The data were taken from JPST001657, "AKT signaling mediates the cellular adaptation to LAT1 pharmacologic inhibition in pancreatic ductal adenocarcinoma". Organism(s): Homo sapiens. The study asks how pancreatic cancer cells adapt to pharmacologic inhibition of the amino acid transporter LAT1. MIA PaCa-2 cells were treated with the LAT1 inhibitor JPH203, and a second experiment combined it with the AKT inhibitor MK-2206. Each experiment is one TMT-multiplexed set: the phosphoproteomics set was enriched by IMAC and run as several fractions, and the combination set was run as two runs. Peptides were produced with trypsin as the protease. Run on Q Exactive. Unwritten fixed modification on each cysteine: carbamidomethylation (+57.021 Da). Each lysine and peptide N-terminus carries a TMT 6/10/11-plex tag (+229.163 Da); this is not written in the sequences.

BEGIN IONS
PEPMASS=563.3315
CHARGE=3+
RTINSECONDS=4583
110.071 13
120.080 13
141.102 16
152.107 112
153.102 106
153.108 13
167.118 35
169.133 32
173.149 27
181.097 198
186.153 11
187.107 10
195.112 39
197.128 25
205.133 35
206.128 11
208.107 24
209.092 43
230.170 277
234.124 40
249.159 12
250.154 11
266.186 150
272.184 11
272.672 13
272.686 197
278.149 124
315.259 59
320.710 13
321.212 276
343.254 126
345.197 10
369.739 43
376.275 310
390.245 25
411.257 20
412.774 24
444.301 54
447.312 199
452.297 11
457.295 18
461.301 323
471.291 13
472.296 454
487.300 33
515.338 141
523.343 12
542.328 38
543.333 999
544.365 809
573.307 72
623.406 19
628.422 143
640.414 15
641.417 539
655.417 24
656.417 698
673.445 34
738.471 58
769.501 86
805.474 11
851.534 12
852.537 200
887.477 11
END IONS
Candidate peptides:
  LEAIIT[+79.9663]PPPAK, probability 0.99
Modified residues: phosphorylation on T6
Calculated mass: 1686.9727 Da
Mass error: -0.0 ppm
Matched intensity: 77%
Source protein: Core histone macro-H2A.1 (MACROH2A1, O75367)
Protein positions: 124-134
Fragment matches:
* 167.118 = int(PP-CO)
* 195.112 = int(PP)
* 230.170 = tag ion
* 272.686 = y3 2+
* 315.259 = a1
* 321.212 = y4 2+
* 343.254 = b1
* 369.739 = y5 2+
* 376.275 = y1
* 411.257 = y6-H3PO4 2+
* 444.301 = a2
* 447.312 = y2
* 472.296 = b2
* 515.338 = a3
* 543.333 = b3
* 544.365 = y3
* 623.406 = y4-H2O
* 628.422 = a4
* 641.417 = y4
* 656.417 = b4
* 738.471 = y5
* 769.501 = b5
* 852.537 = b6-H3PO4